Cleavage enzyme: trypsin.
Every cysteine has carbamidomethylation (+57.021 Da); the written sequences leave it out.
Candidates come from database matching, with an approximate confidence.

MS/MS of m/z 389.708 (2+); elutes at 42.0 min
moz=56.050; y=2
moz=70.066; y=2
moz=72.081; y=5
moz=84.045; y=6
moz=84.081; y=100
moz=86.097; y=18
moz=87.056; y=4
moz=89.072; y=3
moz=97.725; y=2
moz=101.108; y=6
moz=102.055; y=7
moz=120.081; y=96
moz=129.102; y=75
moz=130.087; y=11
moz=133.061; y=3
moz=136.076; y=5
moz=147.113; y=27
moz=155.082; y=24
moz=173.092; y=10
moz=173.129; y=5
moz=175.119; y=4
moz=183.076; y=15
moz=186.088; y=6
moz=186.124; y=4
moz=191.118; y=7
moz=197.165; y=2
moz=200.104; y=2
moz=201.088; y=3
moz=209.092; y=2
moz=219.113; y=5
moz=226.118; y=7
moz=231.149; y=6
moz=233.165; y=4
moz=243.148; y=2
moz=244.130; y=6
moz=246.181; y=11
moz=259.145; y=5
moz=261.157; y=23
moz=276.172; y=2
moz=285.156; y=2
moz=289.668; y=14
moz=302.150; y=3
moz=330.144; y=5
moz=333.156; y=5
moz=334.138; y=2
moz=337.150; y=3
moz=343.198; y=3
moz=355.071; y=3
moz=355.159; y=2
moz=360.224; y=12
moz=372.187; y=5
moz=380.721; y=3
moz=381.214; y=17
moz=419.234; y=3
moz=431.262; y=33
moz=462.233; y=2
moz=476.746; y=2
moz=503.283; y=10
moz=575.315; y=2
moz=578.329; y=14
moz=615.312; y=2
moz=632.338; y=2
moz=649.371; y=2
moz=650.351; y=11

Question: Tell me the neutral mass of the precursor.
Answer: The m/z less the proton mass (1.00728), all multiplied by 2, is 777.401 Da.

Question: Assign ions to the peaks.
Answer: y1 +K 147.113, y2 +V 246.181, y3 +N 360.224, y4 +A 431.262, y5 +F 578.329, y5²⁺ 289.668, y6 +A 649.371, b2 +EA 201.088, y1-H2O 129.102, y1-NH3 130.087, y3-NH3 343.198, y6-NH3 632.338, b2-H2O 183.076, b3-H2O 330.144, a1 102.055, a2 173.092, internal ANV 285.156, internal FAN 333.156, immonium V 72.081, immonium E-H2O 84.045, immonium K-NH3 84.081, immonium N 87.056, immonium K 101.108, immonium F 120.081

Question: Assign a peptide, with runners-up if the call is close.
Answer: EAFANVK 0.99

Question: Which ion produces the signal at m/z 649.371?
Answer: The signal at m/z 649.371 corresponds to y6, namely the last 6 residues (AFANVK), charge 1+.

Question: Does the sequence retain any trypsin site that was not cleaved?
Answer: Missed cleavages: none.

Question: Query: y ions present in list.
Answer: y1, y2, y3, y4, y5 and y6.

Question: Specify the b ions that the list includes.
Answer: b2.